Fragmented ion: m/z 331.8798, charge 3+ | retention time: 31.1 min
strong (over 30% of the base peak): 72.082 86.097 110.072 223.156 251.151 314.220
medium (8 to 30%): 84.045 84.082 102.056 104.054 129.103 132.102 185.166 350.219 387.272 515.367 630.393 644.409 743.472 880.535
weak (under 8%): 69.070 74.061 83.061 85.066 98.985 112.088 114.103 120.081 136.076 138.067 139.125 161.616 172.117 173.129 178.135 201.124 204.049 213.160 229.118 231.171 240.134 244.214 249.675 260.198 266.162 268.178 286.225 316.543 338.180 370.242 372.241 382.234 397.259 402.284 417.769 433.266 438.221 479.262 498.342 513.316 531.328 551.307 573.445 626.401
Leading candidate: HIVEKRVL, high, 99%
Modified residues: none; Formula: C45H80N14O11; Calculated monoisotopic mass: 992.6131 Da; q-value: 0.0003; Taxon: Homo sapiens
Peaks accounted for:
72.082  imm. V
84.045  imm. E-H2O
84.082  imm. K-NH3
86.097  imm. L/I
102.056  imm. E
110.072  imm. H
112.088  imm. R-NH3
132.102  y1
201.124  internal-VE-CO
213.160  y2-H2O
223.156  a2
229.118  internal-VE
231.171  y2
240.134  b4 2+
249.675  y4-NH3 2+
251.151  b2
350.219  b3
370.242  y3-NH3
372.241  y6 2+
382.234  b6 2+
387.272  y3
479.262  b4
498.342  y4-NH3
513.316  internal-VEKR
515.367  y4
626.401  y5-H2O
644.409  y5
743.472  y6

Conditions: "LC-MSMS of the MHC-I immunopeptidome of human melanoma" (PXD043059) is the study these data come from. This one is from Homo sapiens. Experimental condition: extract: MHC class I immunoprecipitated peptides. There was no protease digestion in this experiment. Instrument: orbitrap.